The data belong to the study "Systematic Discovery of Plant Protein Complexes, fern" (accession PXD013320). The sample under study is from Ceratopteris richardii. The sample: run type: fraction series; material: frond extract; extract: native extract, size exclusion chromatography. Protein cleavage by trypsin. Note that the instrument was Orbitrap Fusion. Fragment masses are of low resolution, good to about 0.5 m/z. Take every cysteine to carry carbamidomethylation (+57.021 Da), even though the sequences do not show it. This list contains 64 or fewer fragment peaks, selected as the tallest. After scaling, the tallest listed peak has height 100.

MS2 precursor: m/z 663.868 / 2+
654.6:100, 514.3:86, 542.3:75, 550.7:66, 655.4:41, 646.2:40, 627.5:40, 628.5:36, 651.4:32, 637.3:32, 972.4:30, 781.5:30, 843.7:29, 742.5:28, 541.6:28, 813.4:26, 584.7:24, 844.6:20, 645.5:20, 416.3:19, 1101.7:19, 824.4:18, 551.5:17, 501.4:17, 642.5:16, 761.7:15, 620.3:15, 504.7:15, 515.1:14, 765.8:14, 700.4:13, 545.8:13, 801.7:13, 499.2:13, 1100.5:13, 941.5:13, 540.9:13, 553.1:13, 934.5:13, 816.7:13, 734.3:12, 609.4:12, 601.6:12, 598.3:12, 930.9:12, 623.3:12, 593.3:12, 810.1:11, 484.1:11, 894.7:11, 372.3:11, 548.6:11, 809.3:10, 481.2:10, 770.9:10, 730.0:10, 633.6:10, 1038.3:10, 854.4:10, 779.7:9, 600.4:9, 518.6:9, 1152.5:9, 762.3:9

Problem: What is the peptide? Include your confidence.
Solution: LIQETDLPELR
Match probability: 99%

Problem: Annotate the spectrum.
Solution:
b(4): 484.1
y(4): 514.3
y(9)++: 550.7
y(5)-H2O: 609.4
y(5): 627.5
precursor-H2O++: 654.6
b(6): 700.4
y(6): 742.5
b(7): 813.4
y(8): 972.4
y(9): 1100.5
b(10): 1152.5

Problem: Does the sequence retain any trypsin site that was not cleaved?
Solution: The peptide contains none.

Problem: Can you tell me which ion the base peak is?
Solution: The annotation at m/z 654.6 is precursor-H2O++, which stands for the whole peptide after loss of water.

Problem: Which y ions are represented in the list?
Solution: y4, y5, y6, y8 and y9.

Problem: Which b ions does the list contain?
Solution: b4, b6, b7 and b10.